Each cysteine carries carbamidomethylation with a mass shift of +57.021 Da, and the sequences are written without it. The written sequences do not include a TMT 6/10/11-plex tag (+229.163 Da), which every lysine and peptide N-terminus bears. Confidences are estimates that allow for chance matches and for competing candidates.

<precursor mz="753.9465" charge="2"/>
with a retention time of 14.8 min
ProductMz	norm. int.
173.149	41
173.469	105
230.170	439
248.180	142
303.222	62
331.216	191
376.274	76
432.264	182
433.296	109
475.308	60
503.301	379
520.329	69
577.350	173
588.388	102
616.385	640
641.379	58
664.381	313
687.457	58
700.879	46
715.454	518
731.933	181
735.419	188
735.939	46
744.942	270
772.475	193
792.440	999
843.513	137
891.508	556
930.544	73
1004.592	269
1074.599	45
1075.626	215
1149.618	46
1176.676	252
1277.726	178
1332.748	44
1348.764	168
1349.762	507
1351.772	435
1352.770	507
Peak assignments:
y1 376.274
y2 433.296
y3 520.329
y4 577.350
y5 664.381
y6 735.419
y7 792.440
y8 891.508
y9 1004.592
y10 1075.626
y11 1176.676
b1 331.216
b2 432.264
b3 503.301
b4 616.385
b5 715.454
b6 772.475
b7 843.513
b8 930.544
b10 1074.599
a1 303.222
a3 475.308
a4 588.388
a5 687.457
precursor-18^2+ 744.942
cleaved tag 230.170
Ranked matches:
1) TTALVGASGSGK | almost certain
Elemental formula: C59[13C]8H117N15[15N]2O21 | Monoisotopic mass: 1505.8819 Da | From protein: Mating factor A secretion protein STE6-like protein (CTHT_0025690, G0S617) | Location: 468-479 | Protein's organism: Chaetomium thermophilum | Measured neutral mass: 1505.878 Da | Stretches of unproven order: none

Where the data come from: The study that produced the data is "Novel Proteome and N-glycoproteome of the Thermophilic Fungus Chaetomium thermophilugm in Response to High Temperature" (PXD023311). Taxonomy: Thermochaetoides thermophila. Peptides were generated by digestion with trypsin. The peptide ions were fragmented by HCD; the mass spectrometer was Q Exactive Plus.